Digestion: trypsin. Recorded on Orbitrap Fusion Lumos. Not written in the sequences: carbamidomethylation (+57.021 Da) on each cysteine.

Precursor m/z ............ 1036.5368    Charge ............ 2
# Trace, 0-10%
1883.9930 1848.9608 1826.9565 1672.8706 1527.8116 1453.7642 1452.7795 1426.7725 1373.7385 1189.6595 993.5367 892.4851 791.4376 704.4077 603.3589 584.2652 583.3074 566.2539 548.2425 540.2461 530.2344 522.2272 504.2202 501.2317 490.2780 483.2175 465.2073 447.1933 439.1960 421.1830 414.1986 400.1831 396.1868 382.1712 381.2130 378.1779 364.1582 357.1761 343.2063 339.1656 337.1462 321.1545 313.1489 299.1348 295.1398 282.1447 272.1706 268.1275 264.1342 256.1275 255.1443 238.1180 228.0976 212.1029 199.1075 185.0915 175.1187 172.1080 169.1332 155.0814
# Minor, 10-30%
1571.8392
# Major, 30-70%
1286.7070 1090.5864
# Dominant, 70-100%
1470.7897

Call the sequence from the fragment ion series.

At charge 2+, a precursor m/z of 1036.5368 gives a neutral mass of 2071.059 Da.

Take water plus a proton (19.018) as the start and read the y series from the C-terminus:
y1 175.1187: +156.1009 = R
y2 272.1706: +97.0519 = P
y3 343.2063: +71.0357 = A
y4 490.2780: +147.0717 = F
y5 603.3589: +113.0809 = L/I
y6 704.4077: +101.0488 = T
y7 791.4376: +87.0299 = S
y8 892.4851: +101.0475 = T
y9 993.5367: +101.0516 = T
y10 1090.5864: +97.0497 = P
y11 1189.6595: +99.0731 = V
y12 1286.7070: +97.0475 = P
y13 1373.7385: +87.0315 = S
y14 1470.7897: +97.0512 = P
y15 1571.8392: +101.0495 = T
y16 1672.8706: +101.0314 = T
y18 1826.9565: +154.0859 = a mass that would fit G + P
y19 1883.9930: +57.0365 = G
Subtracting the last y ion from MH+: 188.07 = a mass that would fit G + M, or S + T

b ladder as read from the N-terminus, with a proton (1.007) as the base:
b? 400.1831: +399.1758 = a gap (residues unknown)
b? 501.2317: +101.0486 = T

Combined: <gap 188.07>G<gap 154.0859>TTPSPVPTTSTLFAPR. These steps give only the mass of each gap. Each L may be isoleucine.

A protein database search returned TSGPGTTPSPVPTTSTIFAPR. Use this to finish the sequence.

TS weighs 188.080, for the gap of 188.07.
PG weighs 154.074, for the gap of 154.0859.
The peptide's calculated mass is 2071.059 Da.

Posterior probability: 0.99
Explained peaks:
175.1187 → y1
272.1706 → y2
343.2063 → y3
490.2780 → y4
603.3589 → y5
704.4077 → y6
791.4376 → y7
892.4851 → y8
993.5367 → y9
1090.5864 → y10
1189.6595 → y11
1286.7070 → y12
1373.7385 → y13
1470.7897 → y14
1571.8392 → y15
1672.8706 → y16
1826.9565 → y18
1883.9930 → y19
400.1831 → b5
501.2317 → b6
255.1443 → y2-NH3
1452.7795 → y14-H2O
1453.7642 → y14-NH3
228.0976 → b3-H2O
382.1712 → b5-H2O
483.2175 → b6-H2O
584.2652 → b7-H2O
155.0814 → internal GP
185.0915 → internal PS
199.1075 → internal TP
212.1029 → internal GPG
238.1180 → internal PGT-H2O
256.1275 → internal PGT
264.1342 → internal PSP-H2O
282.1447 → internal PSP
299.1348 → internal SGPG
313.1489 → internal GPGT
357.1761 → internal PGTT
381.2130 → internal PSPV
583.3074 → internal PVPTTS